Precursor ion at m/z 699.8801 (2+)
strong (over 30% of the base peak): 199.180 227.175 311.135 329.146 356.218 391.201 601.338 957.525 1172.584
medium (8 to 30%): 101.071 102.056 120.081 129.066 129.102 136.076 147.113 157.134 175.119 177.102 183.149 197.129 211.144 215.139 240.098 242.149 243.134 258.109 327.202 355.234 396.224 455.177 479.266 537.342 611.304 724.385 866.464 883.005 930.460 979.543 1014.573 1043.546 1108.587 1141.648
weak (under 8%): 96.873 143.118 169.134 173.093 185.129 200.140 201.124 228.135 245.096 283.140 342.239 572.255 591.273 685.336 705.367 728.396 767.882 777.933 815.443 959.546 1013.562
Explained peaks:
147.113	y1 +K
391.201	y3 +PM(ox)
601.338	y5 +PL
930.460	y8 +DDV
1043.546	y9 +I
1172.584	y10 +E
227.175	b2 +IL
356.218	b3 +E
129.102	y1-H2O
327.202	y3-CH4SO
537.342	y5-CH4SO
866.464	y8-CH4SO
979.543	y9-CH4SO
1108.587	y10-CH4SO
199.180	a2
102.056	imm(E)
Peptide: ILEIDDVPLPM(ox)K
Assignment confidence: confident
PTMs: oxidation on M11; Calculated monoisotopic mass: 1397.7476 Da; Error: -1.4 ppm; Intensity explained: 43%; Cleavages seen: 6 of 11; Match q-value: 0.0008; Precursor neutral mass: 1397.746 Da

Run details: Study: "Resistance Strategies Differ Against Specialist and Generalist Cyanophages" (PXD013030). The sample: organism: Synechococcus; treatment: cyanophage infection. Proteins were digested with trypsin. Instrument: Q Exactive; fragmentation: HCD.